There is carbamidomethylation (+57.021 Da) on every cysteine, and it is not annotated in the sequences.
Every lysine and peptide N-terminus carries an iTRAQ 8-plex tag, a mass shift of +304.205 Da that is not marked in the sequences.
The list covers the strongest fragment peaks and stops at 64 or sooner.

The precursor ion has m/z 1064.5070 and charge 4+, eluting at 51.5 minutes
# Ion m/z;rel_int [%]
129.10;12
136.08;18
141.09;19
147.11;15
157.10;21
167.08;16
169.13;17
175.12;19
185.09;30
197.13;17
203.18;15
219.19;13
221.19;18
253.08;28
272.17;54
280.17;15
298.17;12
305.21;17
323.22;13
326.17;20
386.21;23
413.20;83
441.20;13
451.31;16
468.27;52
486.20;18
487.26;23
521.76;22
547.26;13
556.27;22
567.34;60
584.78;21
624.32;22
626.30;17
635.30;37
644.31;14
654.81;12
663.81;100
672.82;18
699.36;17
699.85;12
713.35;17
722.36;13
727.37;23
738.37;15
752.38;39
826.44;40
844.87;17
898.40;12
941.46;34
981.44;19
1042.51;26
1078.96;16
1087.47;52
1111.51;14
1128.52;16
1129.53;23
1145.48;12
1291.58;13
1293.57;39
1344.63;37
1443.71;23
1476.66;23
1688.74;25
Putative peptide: YVCVDTSGTGVLLPSIDPVECPDGQYFNDQHTNPR, 99%
Modifications: only the fixed ones
Chemical formula: C177[13C]7H280N49[15N]O62S2
Error: +1.1 ppm
Matched intensity: 65%
Cleavages seen: 22 of 34
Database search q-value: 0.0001
Peptide ends: one end was not made by the enzyme
Peaks accounted for: int PSID 413.20 | b2 567.34 | y2 272.17 | y18^2 1087.47 | b1 468.27 | b4 826.44 | y22^2 1293.57 | y6 752.38 | b10 1344.63 | b5 941.46 | int PS 185.09 | b6 1042.51 | y14 1688.74 | b3 727.37 | b11 1443.71 | y4 487.26 | b7 1129.53 | y12 1476.66 | y3 386.21 | y5 624.32 | int GV 157.10 | int IDP 326.17 | y1 175.12 | y8 981.44 | int PVEC 486.20 | immonium Y 136.08 | y14^2 844.87 | int PV-CO 169.13 | int PV 197.13 | y9 1128.52 | y18-NH3^2 1078.96 | int PS-H2O 167.08 | int LPS-H2O 280.17 | y10 1291.58 | int DPVE 441.20 | int LPS 298.17 | int GV-CO 129.10

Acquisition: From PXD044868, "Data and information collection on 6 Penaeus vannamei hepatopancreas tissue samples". The sample comes from Penaeus vannamei. The sample: material: hepatopancreas; treatment: white spot syndrome virus infection; time: 12 h post infection. Digestion was done with trypsin. Source instrument: Q Exactive HF.